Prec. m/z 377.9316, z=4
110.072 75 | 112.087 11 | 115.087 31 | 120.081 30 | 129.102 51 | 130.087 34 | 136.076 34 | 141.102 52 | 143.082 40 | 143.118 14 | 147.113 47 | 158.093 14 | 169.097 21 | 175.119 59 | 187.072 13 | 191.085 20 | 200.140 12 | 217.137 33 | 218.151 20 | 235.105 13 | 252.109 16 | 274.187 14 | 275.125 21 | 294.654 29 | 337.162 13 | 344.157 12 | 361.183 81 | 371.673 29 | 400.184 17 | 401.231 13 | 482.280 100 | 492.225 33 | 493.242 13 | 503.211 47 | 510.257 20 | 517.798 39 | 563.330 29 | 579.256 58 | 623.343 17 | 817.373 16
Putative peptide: HHNGGIGSGISMGER
Certainty: 99%
Formula: C60H97N23O21S; Precursor mass error: +1.5 ppm; Intensity explained: 41%; Bond coverage: 8 of 14; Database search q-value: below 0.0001
Identified fragments:
  110.072 Imm-H
  112.087 Imm-R-NH3
  158.093 y1-NH3
  175.119 y1
  252.109 b5²⁺
  275.125 b2
  337.162 b7²⁺
  344.157 y3-NH3
  361.183 y3
  371.673 b8-H2O²⁺
  400.184 b9-H2O²⁺
  492.225 y4
  503.211 b5
  579.256 y5
  817.373 b9

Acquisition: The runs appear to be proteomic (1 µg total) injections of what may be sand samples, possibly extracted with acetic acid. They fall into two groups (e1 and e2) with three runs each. The peptides come from proteins digested with trypsin. The data were collected using HCD fragmentation.